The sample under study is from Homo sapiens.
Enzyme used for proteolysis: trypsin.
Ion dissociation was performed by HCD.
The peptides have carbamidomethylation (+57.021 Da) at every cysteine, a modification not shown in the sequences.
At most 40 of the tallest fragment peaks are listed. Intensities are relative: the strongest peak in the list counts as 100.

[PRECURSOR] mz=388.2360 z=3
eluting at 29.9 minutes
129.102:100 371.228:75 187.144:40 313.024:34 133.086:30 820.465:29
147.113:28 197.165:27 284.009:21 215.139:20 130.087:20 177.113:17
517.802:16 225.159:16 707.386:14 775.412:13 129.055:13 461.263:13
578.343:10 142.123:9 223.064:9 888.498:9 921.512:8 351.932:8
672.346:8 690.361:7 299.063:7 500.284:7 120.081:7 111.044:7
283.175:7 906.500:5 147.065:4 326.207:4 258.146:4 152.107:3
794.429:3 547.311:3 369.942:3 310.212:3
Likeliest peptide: KLTLERFQK
Confidence: confident
Mods: none | Calculated monoisotopic mass: 1161.6870 Da | Explained intensity: 54% | Protein: NudC domain-containing protein 2 (NUDCD2, Q8WVJ2) | Location: 121-129 | Species: Homo sapiens | Observed mass: 1161.686 Da
Fragment ions:
120.081  Imm-F
129.102  y1-H2O
130.087  y1-NH3
147.113  y1
225.159  b2-NH3
258.146  y2-NH3
326.207  b3-NH3
371.228  b6(2+)
461.263  y7(2+)
500.284  b8-NH3(2+)
517.802  y8(2+)
578.343  y4
690.361  y5-NH3
707.386  y5
820.465  y6
921.512  y7